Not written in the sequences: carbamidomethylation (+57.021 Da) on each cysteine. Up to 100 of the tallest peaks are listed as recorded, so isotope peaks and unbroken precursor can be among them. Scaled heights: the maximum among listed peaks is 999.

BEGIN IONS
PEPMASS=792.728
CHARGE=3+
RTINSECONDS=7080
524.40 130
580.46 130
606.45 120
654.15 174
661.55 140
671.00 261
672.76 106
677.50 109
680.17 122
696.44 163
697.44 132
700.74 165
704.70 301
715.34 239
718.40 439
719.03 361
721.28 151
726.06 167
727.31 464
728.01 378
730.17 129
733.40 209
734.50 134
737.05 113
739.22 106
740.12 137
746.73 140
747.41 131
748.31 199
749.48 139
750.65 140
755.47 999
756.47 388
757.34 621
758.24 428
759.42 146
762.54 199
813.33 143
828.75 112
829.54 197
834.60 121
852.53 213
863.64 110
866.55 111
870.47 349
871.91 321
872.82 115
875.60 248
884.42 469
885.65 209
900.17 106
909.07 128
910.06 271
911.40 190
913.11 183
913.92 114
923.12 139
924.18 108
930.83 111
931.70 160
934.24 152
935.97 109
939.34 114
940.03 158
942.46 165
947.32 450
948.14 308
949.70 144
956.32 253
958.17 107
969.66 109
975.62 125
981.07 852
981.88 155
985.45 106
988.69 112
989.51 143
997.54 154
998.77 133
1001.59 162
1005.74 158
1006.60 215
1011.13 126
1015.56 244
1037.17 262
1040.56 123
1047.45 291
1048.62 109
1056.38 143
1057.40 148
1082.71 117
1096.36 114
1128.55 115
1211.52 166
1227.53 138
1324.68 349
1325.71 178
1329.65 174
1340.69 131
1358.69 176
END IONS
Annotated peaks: 755.47 is y6, 884.42 is y7 +E, 1047.45 is y8 +Y, 875.60 is y13++, 939.34 is y14++ +Q, 813.33 is b7, 1056.38 is b9 +NE, 1329.65 is b11 +CL, 1037.17 is b17++, 756.47 is y6 isotope, 1048.62 is y8 isotope
Rank 1: NVSVVQWNECLYEPQLIER, probability 0.90
Modifications: only the fixed ones; Matched intensity: 16%; Bonds covered: 8 of 18; Neutral mass: 2375.162 Da; Order not fixed by the main ion series: N1-V5, N8-E9, C10-L11, P14-I17, E18-R19

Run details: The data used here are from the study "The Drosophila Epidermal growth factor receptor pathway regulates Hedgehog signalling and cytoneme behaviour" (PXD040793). Organism(s): Drosophila melanogaster. Experimental condition: material: whole larvae; genotype: act-Gal4, Gal80ts > UAS-Ihog-RFP; treatment: RFP-Trap pull-down of Ihog-RFP; time: 18 h transgene expression; extract: RFP-Trap immunoprecipitate. The proteins had been digested by trypsin. Measured on LTQ Orbitrap Velos (CID). Low-resolution MS/MS; allow 0.5 m/z on fragment masses.